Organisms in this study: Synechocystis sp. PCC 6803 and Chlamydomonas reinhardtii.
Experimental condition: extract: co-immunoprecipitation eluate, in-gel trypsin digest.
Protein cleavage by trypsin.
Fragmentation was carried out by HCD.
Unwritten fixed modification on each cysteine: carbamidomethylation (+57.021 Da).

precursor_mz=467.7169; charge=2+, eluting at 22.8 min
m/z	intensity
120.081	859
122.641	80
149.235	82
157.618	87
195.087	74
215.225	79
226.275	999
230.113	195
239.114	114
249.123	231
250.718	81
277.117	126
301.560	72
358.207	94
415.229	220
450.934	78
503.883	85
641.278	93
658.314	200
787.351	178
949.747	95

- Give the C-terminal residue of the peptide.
  Lysine [K].

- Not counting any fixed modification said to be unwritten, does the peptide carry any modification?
  No, none.

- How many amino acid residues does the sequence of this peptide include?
  It contains 8 residues.

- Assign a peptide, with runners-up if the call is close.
  1. FENEGPNK (0.99)

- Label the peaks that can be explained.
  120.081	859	Imm-F
122.641	80	?
149.235	82	?
157.618	87	?
195.087	74	?
215.225	79	?
226.275	999	?
230.113	195	?
239.114	114	?
249.123	231	a2
250.718	81	?
277.117	126	b2
301.560	72	?
358.207	94	y3
415.229	220	y4
450.934	78	?
503.883	85	?
641.278	93	?
658.314	200	y6
787.351	178	y7
949.747	95	?